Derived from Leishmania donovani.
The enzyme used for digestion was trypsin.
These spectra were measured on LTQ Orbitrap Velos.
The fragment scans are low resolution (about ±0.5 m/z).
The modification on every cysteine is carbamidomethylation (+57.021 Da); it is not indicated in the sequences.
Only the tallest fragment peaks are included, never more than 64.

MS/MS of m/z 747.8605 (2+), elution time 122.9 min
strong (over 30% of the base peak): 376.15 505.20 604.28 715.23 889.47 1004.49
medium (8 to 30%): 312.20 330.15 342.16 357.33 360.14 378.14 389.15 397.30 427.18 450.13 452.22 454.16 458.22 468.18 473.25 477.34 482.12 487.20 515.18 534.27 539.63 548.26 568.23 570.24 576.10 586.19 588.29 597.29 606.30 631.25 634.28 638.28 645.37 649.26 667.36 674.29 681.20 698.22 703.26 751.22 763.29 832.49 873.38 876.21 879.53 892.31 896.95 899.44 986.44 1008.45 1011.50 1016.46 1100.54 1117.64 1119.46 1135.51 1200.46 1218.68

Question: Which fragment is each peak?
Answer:
y3: 376.15
y4: 505.20
y5: 604.28
y7: 832.49
y8: 889.47
y9: 1004.49
y10: 1117.64
y11: 1218.68
b3: 378.14
b5: 606.30
b10: 1119.46
y4-H2O: 487.20
y9-H2O: 986.44
y10-NH3: 1100.54
b3-H2O: 360.14
b4-H2O: 473.25
b5-H2O: 588.29
b6-H2O: 645.37
b8-H2O: 873.38

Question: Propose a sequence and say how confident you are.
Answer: EFTLDGVEVESNR (99%)

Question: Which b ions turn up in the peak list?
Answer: b3, b5 and b10.

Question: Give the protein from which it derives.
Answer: Serine-threonine kinase receptor-associated protein (CGC20_32750, A0A3Q8IHK6), residues 266 to 278.